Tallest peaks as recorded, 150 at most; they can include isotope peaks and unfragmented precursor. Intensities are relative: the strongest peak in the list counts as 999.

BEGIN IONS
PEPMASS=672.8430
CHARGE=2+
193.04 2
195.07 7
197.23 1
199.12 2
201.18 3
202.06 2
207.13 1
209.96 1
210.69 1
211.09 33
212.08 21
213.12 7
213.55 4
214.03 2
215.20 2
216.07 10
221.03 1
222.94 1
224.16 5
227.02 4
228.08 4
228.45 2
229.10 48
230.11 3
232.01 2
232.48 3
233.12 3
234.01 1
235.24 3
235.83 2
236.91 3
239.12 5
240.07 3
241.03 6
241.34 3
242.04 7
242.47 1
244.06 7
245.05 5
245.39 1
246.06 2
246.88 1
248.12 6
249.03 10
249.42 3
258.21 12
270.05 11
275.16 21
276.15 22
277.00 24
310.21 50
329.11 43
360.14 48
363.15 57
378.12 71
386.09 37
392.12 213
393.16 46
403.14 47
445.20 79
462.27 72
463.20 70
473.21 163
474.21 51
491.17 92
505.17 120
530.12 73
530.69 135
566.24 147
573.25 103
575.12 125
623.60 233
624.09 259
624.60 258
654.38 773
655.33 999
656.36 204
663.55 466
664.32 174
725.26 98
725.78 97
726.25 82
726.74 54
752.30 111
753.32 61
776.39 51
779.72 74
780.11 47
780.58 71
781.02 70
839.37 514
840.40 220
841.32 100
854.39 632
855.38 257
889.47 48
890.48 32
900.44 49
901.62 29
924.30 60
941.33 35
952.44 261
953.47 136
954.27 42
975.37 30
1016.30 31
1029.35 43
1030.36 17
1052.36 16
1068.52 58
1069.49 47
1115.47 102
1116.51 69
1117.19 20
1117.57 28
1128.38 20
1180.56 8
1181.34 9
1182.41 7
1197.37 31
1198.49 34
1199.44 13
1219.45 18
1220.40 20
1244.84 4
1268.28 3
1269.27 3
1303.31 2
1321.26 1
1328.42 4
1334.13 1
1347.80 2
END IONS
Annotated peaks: y3 +PGR = 329.11, y5 +ED = 573.25, y8 +PLA = 854.39, y10 +TI = 1068.52, b2 +FE = 277.00, b3 +T = 378.12, b4 +I = 491.17, b9 = 1016.30, b3-H2O = 360.14, b4-H2O = 473.21, parent-H2O++ = 663.55, b4-H2O M+1 = 474.21, y8 M+1 = 855.38, y10 M+1 = 1069.49
Peptide candidates:
- FETIPLAEDPGR - 99%
Mods: none
Elemental formula: C60H93N15O20
Calculated monoisotopic mass: 1343.6721 Da
Precursor error: -0.5 ppm
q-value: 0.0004
Protein: Autophagy-related protein 11 (ATG11, Q12527)
Protein positions: 862-873
Neutral mass: 1343.671 Da
Order taken from the database: F1-E2, P5-A7, E8-D9, P10-R12

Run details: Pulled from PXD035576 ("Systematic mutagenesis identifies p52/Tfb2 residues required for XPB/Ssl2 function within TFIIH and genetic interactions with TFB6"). The sample analysed here came from Saccharomyces cerevisiae. Conditions of this sample: material: Rad3-protein A immunoprecipitate (TFIIH) from whole-cell extract; medium: CSM minus leucine; extract: IgG pull-down, TEV elution, trypsin digest. enzyme=trypsin. The peptides were measured on Orbitrap Eclipse. Fragments were measured at unit resolution, so match them within 0.5 m/z.